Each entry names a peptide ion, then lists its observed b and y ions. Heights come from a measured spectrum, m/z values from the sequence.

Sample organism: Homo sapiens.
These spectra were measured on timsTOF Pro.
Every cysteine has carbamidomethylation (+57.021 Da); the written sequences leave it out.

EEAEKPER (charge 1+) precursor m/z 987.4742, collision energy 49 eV
• {401.21, 7583} (y(3))
• {459.17, 5483} (b(4))
• {529.31, 7095} (y(4))
• {587.27, 6128} (b(5))
• {684.32, 3872} (b(6))
• {729.39, 4194} (y(6))
• {813.36, 1613} (b(7))
• {858.43, 10000} (y(7))

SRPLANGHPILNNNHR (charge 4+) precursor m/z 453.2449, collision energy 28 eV
• {244.14, 2629} (b(2))
• {312.18, 3601} (y(2))
• {341.19, 4058} (b(3))
• {384.20, 4744} (y(6)++)
• {417.22, 9771} (b(8)++)
• {426.22, 1371} (y(3))
• {440.74, 3257} (y(7)++)
• {454.28, 4685} (b(4))
• {465.75, 3142} (b(9)++)
• {489.27, 3657} (y(8)++)
• {522.29, 2000} (b(10)++)
• {525.31, 10000} (b(5))
• {540.26, 2742} (y(4))
• {639.36, 2915} (b(6))
• {654.31, 2000} (y(5))
• {696.38, 8174} (b(7))
• {767.39, 2971} (y(6))
• {833.44, 2971} (b(8))
• {880.47, 2285} (y(7))
• {977.53, 4343} (y(8))

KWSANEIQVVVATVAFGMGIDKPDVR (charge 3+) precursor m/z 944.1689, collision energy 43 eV
• {274.19, 10000} (y(2))
• {450.25, 5933} (y(8)++)
• {473.25, 2200} (b(4))
• {479.24, 7998} (b(8)++)
• {486.27, 5864} (y(4))
• {515.77, 3333} (y(9)++)
• {528.78, 8198} (b(9)++)
• {544.28, 667} (y(10)++)
• {578.31, 7666} (b(10)++)
• {587.29, 3601} (b(5))
• {614.36, 8735} (y(5))
• {617.82, 5864} (y(11)++)
• {627.85, 5601} (b(11)++)
• {653.33, 3667} (y(12)++)
• {663.36, 4734} (b(12)++)
• {702.87, 4734} (y(13)++)
• {713.89, 4866} (b(13)++)
• {716.34, 5601} (b(6))
• {729.39, 2467} (y(6))
• {753.39, 3733} (y(14)++)
• {788.91, 3333} (y(15)++)
• {798.94, 2600} (b(15)++)
• {829.42, 1733} (b(7))
• {838.45, 2000} (y(16)++)
• {842.47, 3201} (y(7))
• {887.98, 5132} (y(17)++)
• {899.49, 2333} (y(8))
• {900.99, 733} (b(17)++)
• {957.48, 1533} (b(8))
• {1001.54, 3799} (y(19)++)
• {1030.54, 4600} (y(9))
• {1056.55, 2932} (b(9))
• {1058.09, 7466} (y(20)++)
• {1087.56, 5200} (y(10))
• {1155.62, 3601} (b(10))
• {1215.15, 2000} (y(23)++)
• {1234.62, 2800} (y(11))
• {1254.68, 1801} (b(11))
• {1258.66, 3601} (y(24)++)
• {1279.16, 5269} (b(24)++)
• {1305.66, 1400} (y(12))
• {1505.78, 3132} (y(14))

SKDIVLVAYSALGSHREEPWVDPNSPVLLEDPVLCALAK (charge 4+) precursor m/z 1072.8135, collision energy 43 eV
• {216.13, 2820} (b(2))
• {218.15, 2600} (y(2))
• {331.16, 1392} (b(3))
• {331.23, 1758} (y(3))
• {402.27, 366} (y(4))
• {436.26, 2234} (y(8)++)
• {444.25, 3589} (b(4))
• {493.77, 3809} (y(9)++)
• {543.31, 4468} (b(5))
• {558.29, 2637} (y(10)++)
• {562.30, 3516} (y(5))
• {614.83, 2234} (y(11)++)
• {656.40, 2014} (b(6))
• {659.37, 2124} (b(13)++)
• {671.38, 952} (y(12)++)
• {675.39, 2966} (y(6))
• {755.47, 2966} (b(7))
• {769.44, 6045} (y(14)++)
• {774.45, 1428} (y(7))
• {812.95, 366} (y(15)++)
• {826.50, 2087} (b(8))
• {871.51, 10000} (y(8))
• {913.99, 403} (b(17)++)
• {918.50, 2966} (y(17)++)
• {978.51, 2344} (b(18)++)
• {986.53, 5898} (y(9))
• {989.57, 989} (b(9))
• {1027.04, 3442} (b(19)++)
• {1076.60, 439} (b(10))
• {1115.58, 4541} (y(10))
• {1118.59, 952} (y(20)++)
• {1120.08, 879} (b(20)++)
• {1169.61, 2380} (b(21)++)
• {1227.13, 769} (b(22)++)
• {1228.66, 2966} (y(11))
• {1231.64, 1648} (y(22)++)
• {1275.65, 1611} (b(23)++)
• {1296.16, 403} (y(23)++)
• {1332.67, 1758} (b(24)++)
• {1341.74, 1465} (y(12))
• {1376.19, 1355} (b(25)++)
• {1474.25, 439} (b(27)++)
• {1514.76, 2600} (y(27)++)
• {1530.79, 366} (b(28)++)
• {1537.87, 1208} (y(14))
• {1651.86, 842} (b(30)++)

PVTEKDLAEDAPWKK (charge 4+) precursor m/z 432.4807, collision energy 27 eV
• {197.13, 368} (b(2))
• {275.21, 3271} (y(2))
• {279.67, 1765} (y(4)++)
• {298.18, 3345} (b(3))
• {315.19, 3418} (y(5)++)
• {392.22, 2832} (b(7)++)
• {427.22, 3125} (b(4))
• {427.73, 1691} (b(8)++)
• {461.29, 4485} (y(3))
• {549.77, 1508} (b(10)++)
• {555.31, 2537} (b(5))
• {558.34, 10000} (y(4))
• {585.29, 883} (b(11)++)
• {586.80, 1508} (y(10)++)
• {629.38, 2463} (y(5))
• {650.85, 2869} (y(11)++)
• {670.34, 1508} (b(6))
• {744.40, 3125} (y(6))
• {783.42, 2869} (b(7))
• {815.43, 441} (y(14)++)
• {854.46, 845} (b(8))
• {873.45, 1948} (y(7))
• {944.48, 883} (y(8))
• {1057.57, 1544} (y(9))
• {1172.59, 772} (y(10))

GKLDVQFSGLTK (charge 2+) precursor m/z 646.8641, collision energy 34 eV
• {248.16, 2937} (y(2))
• {299.21, 2203} (b(3))
• {361.24, 3276} (y(3))
• {414.23, 6895} (b(4))
• {418.27, 10000} (y(4))
• {505.30, 2203} (y(5))
• {513.30, 4238} (b(5))
• {641.36, 2769} (b(6))
• {652.37, 6270} (y(6))
• {780.43, 8813} (y(7))
• {788.43, 2147} (b(7))
• {879.49, 5142} (y(8))
• {932.48, 2712} (b(9))
• {994.52, 5366} (y(9))
• {1045.57, 2203} (b(10))
• {1107.60, 3843} (y(10))
• {1146.62, 565} (b(11))